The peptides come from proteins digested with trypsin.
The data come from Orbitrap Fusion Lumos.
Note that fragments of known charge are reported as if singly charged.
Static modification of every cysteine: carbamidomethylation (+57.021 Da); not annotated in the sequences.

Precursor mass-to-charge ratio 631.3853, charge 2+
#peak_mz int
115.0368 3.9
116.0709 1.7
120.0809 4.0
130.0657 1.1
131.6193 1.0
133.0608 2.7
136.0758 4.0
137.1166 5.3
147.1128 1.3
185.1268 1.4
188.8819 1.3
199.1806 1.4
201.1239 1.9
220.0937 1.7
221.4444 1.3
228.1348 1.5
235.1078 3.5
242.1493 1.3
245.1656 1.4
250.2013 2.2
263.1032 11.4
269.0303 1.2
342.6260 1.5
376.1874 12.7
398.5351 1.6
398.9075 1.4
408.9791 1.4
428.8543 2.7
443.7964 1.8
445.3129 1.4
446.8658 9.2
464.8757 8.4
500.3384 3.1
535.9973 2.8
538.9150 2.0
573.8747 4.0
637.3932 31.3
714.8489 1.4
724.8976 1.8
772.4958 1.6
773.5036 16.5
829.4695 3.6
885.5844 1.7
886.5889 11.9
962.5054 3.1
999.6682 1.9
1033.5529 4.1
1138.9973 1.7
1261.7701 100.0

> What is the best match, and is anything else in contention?
DFLLK(+8.01)PELLR(+10.01)
Chance of being right: 0.99

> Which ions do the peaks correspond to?
- 1261.7701: parent
- 637.3932: y5
- 773.5036: y6
- 376.1874: b3
- 886.5889: y7
- 263.1032: b2
- 120.0809: immonium F
- 573.8747: y9++
- 235.1078: a2
- 500.3384: y8++
- 999.6682: y8
- 443.7964: y7++
- 185.1268: y1

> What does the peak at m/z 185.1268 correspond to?
It is y1 at m/z 185.1268: the last residue (R), charge 1+.

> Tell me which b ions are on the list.
b2 and b3.

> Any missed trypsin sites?
Count: 0.